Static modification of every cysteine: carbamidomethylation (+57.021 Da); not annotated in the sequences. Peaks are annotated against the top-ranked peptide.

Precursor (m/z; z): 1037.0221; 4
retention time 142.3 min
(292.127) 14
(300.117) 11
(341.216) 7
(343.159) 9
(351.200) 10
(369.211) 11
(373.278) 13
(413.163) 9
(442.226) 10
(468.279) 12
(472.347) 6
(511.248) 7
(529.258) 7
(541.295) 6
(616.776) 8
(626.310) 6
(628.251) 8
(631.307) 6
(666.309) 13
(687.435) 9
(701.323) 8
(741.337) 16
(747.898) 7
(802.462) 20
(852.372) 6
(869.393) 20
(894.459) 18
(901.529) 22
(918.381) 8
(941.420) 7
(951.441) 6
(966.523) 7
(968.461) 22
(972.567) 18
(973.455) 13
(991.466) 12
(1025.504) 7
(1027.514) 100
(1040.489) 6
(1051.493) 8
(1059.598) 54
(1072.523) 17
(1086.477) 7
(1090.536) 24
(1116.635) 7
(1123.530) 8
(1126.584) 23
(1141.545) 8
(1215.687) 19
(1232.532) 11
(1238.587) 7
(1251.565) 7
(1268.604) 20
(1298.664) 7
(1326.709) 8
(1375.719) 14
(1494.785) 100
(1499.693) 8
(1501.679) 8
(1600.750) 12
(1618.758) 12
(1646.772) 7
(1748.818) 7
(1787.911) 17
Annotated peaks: 373.278 (y3), 472.347 (y4), 687.435 (y6), 802.462 (y7), 901.529 (y8), 972.567 (y9), 1059.598 (y10), 1215.687 (y12), 1375.719 (y13), 1787.911 (y17), 894.459 (y17++), 991.466 (b10), 1090.536 (b11), 631.307 (b6-H2O), 973.455 (b10-H2O), 1072.523 (b11-H2O), 300.117 (int. PDS), 341.216 (int. LQV), 343.159 (int. VDQ), 413.163 (int. PGEE), 442.226 (int. PSSAV), 628.251 (int. PGEETN)
Call: VSVEFSPSSAVPGEETNLQVTAQPDSLCGVSAVDQSVLIK - 90%
Molecular formula: C178H290N46O65S
Theoretical neutral mass: 4144.0522 Da
Cleavages seen: 12 of 39
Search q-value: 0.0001
Source protein: Alpha-2-macroglobulin bait region domain-containing protein (LOC115568978, A0A671UBV1)
Location: 569-608
Organism: Sparus aurata
Observed mass: 4144.059 Da

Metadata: Taxon: Sparus aurata. Experimental condition: material: skin mucus; treatment: hypoxia. The digesting enzyme was trypsin. Mass spectrometer used: Q Exactive.